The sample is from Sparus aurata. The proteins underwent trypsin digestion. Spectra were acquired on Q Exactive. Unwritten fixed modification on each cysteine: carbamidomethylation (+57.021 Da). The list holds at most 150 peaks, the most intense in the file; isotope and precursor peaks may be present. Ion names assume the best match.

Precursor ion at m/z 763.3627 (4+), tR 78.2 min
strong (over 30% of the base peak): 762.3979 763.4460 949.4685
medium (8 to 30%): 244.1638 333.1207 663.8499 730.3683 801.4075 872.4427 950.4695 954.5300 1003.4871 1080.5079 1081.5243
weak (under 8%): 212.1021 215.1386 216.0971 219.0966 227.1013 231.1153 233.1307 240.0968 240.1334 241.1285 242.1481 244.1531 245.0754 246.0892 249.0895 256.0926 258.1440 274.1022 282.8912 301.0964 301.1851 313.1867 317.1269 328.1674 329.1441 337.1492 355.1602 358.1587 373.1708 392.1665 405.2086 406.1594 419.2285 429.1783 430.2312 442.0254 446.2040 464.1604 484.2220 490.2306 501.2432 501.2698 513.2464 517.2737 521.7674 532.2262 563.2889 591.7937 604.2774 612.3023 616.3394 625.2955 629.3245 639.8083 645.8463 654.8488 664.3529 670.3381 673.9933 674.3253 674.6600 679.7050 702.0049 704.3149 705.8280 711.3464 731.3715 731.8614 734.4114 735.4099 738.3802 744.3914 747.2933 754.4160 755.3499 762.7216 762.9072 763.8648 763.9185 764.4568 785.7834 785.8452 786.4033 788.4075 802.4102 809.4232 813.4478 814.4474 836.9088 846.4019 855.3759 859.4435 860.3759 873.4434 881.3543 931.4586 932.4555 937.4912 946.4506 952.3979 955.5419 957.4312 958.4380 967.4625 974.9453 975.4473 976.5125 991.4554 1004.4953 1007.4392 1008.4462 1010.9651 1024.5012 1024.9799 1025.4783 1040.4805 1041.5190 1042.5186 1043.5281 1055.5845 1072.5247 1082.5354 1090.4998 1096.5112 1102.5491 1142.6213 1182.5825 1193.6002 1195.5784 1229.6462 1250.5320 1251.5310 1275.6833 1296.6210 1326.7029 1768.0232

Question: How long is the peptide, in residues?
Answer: It contains 28 residues.

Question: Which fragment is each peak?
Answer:
y2	244.1638
y3	301.1851
y4	430.2312
y5	501.2698
y6	629.3245
y7	730.3683
y8	801.4075
y9	872.4427
y10	1003.4871
y11	1102.5491
y16(2+)	836.9088
b3	274.1022
b7	747.2933
b8	860.3759
b9	1007.4392
b11	1250.5320
b17(2+)	974.9453
b18(2+)	1024.5012
y6-NH3	612.3023
b3-H2O	256.0926
internal KPS	313.1867
internal QAE	329.1441
internal AEGP	355.1602
internal EEV	358.1587
internal DIFN	490.2306
internal PSKEEV	670.3381
y7 13C	731.3715
y8 13C	802.4102
y9 13C	873.4434
b17(2+) 13C	975.4473
y10 13C	1004.4953
b9 13C	1008.4462
b11 13C	1251.5310

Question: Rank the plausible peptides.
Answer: SADSDRDIFNEKPSKEEVMAATQAEGPK [confident, 99%]

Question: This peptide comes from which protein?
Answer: peptidylprolyl isomerase (PPWD1, A0A671WNU3), residues 463 to 490.

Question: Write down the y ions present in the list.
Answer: y2, y3, y4, y5, y6, y7, y8, y9, y10, y11 and y16.

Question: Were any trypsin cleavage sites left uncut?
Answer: 2 altogether: after R6 and K15.